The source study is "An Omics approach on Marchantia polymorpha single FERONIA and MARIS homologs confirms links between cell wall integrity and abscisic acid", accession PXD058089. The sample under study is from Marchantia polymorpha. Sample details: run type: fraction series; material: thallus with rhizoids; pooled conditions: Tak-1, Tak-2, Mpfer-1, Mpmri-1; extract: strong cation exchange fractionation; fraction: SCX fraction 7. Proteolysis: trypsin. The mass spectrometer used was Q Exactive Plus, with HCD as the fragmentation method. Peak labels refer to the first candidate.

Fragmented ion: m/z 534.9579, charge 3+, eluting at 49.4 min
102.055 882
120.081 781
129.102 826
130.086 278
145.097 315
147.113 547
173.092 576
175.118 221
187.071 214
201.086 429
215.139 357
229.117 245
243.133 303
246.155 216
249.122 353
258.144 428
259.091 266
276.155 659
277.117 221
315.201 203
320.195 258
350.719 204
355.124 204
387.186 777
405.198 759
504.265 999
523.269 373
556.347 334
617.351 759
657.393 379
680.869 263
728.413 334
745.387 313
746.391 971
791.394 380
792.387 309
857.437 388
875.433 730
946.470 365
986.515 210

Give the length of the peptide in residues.
Peptide length = 14 residues.

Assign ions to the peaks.
147.113 -> y1, 276.155 -> y2, 405.198 -> y3, 504.265 -> y4, 617.351 -> y5, 746.391 -> y6, 875.433 -> y7, 946.470 -> y8, 129.102 -> b2++, 556.347 -> b5, 657.393 -> b6, 986.515 -> b9, 130.086 -> y1-NH3, 258.144 -> y2-H2O, 387.186 -> y3-H2O, 320.195 -> b6-H2O++, 145.097 -> int AT-CO, 173.092 -> int AT, 187.071 -> int DA, 201.086 -> int AE, 215.139 -> int EL-CO, 229.117 -> int LD, 243.133 -> int EL, 259.091 -> int EE, 102.055 -> imm E

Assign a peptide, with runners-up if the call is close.
KKLDATAEELVEEK
Reliability: 99%

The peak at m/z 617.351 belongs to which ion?
m/z 617.351 represents y5, namely the last 5 residues (LVEEK), charge 1+.

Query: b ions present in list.
b2, b5, b6 and b9.

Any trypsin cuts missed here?
2; cleavage was missed after K1 and K2.

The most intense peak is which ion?
That peak, m/z 504.265, is y4: the last 4 residues (VEEK), charge 1+.